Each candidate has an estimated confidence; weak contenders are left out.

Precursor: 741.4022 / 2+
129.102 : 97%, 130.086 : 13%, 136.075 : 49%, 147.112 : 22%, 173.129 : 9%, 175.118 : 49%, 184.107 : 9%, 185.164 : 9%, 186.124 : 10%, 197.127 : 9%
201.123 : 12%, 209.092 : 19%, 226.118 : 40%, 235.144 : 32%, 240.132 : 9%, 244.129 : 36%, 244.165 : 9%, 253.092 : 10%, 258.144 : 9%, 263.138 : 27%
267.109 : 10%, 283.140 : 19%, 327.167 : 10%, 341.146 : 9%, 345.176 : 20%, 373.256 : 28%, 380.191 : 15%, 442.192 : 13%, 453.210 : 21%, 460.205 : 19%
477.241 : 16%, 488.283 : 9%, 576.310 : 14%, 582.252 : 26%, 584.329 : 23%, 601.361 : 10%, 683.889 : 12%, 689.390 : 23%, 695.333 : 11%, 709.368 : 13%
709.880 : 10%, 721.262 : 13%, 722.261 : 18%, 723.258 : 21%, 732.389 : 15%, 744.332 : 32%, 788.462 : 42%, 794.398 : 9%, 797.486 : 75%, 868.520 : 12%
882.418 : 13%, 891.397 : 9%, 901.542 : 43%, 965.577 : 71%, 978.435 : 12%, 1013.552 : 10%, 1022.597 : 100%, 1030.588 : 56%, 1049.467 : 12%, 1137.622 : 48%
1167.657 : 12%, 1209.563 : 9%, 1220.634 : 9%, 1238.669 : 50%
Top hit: DKTDGPAPVIDVVR
Confidence: 0.99
Formula: C64H108N18O22 | Calculated mass: 1480.7886 Da | Precursor mass error: +0.9 ppm | Explained intensity: 42% | Order not shown by the fragments: P8-V9
Fragment assignments: 175.12 [y1]; 373.26 [y3]; 488.28 [y4]; 601.36 [y5]; 797.49 [y7]; 868.52 [y8]; 965.58 [y9]; 1022.60 [y10]; 1137.62 [y11]; 1238.67 [y12]; 683.89 [y13++]; 244.13 [b2]; 345.18 [b3]; 460.21 [b4]; 226.12 [b2-H2O]; 327.17 [b3-H2O]; 442.19 [b4-H2O]; 732.39 [p-H2O++]; 197.13 [internal-PV]; 341.15 [internal-DGPA]

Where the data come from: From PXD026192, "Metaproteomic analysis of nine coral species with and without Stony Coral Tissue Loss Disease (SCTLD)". Conditions of this sample: organism: Meandrina meandrites; material: coral nubbin (tissue with skeleton). The digestion used trypsin. The mass spectrometer used for acquisition was Orbitrap Fusion Lumos.